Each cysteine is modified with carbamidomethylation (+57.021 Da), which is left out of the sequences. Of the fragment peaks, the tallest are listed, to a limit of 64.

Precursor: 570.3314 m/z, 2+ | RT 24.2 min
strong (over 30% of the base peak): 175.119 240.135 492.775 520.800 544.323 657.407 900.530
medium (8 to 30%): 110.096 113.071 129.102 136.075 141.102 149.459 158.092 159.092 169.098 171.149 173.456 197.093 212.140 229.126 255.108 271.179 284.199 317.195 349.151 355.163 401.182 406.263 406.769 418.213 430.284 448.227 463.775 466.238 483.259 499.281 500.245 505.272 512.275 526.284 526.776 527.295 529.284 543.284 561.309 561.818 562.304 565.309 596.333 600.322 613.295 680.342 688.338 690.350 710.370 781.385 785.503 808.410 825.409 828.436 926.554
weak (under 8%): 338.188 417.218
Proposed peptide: (+26)-VNDKLNLAAR (confidence 85%)
Modified residues: an acetaldehyde adduct on the N-terminus
Theoretical neutral mass: 1138.6459 Da
Error: +2.1 ppm
Bonds covered: 6 of 9
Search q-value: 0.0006
Species: Fusobacterium nucleatum
Stretches of unproven order: V1-N2, N6-L7
Annotation: 175.119 (y1+); 317.195 (y3+); 544.323 (y5+); 657.407 (y6+); 785.503 (y7+); 900.530 (y8+); 240.135 (b2+); 355.163 (b3+); 483.259 (b4+); 158.092 (y1-NH3+); 527.295 (y5-NH3+); 499.281 (y9-NH3++); 212.140 (a2+); 561.818 (parent-NH3++)

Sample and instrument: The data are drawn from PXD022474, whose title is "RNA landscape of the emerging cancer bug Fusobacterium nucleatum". Sample from Fusobacterium nucleatum subsp. nucleatum ATCC 23726. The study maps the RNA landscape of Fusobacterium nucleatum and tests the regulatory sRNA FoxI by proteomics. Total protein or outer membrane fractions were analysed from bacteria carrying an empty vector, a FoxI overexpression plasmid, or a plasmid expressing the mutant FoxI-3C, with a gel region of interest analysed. Sample conditions: strain: ATCC 23726. Cleaved with trypsin. Instrument: Orbitrap Fusion, HCD.